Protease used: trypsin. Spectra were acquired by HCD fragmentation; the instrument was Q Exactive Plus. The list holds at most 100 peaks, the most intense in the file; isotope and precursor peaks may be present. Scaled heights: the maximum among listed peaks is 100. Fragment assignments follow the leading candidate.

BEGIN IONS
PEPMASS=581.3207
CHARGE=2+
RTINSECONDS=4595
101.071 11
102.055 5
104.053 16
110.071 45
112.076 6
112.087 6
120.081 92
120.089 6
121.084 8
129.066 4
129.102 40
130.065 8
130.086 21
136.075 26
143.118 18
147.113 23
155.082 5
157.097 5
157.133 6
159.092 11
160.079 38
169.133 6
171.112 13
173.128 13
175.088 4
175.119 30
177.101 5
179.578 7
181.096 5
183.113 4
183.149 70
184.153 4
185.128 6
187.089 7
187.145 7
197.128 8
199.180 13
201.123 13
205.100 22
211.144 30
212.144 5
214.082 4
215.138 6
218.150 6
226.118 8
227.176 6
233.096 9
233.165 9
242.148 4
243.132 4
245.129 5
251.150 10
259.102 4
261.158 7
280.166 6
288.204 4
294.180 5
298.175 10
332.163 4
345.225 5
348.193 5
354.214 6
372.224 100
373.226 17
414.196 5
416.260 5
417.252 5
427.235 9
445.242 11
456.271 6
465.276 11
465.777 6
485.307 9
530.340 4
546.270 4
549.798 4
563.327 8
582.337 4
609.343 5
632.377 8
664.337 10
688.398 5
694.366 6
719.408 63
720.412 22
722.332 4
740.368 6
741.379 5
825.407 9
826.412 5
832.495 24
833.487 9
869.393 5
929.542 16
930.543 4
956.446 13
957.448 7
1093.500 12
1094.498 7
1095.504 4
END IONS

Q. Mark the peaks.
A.
y1 +K: 147.113
y2 +A: 218.150
y4 +PG: 372.224
y5 +I: 485.307
y6 +F: 632.377
y7 +S: 719.408
y8 +L: 832.495
y9 +P: 929.542
y9++: 465.276
b2 +MT: 233.096
y1-H2O: 129.102
y1-NH3: 130.086
y2-NH3: 201.123
y4-H2O: 354.214
y9-H2O++: 456.271
a2: 205.100
internal-PGA: 226.118
internal-PLS-H2O: 280.166
internal-PLS: 298.175
internal-LSF: 348.193
internal-PLSF: 445.242
Imm-M: 104.053
Imm-F: 120.081
Imm-F M+1: 121.084
y4 M+1: 373.226
y9++ M+1: 465.777
y7 M+1: 720.412
y9 M+1: 930.543

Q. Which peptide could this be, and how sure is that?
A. MTPLSFIPGAK
ID confidence: firm, 99%

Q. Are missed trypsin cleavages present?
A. No missed cleavages.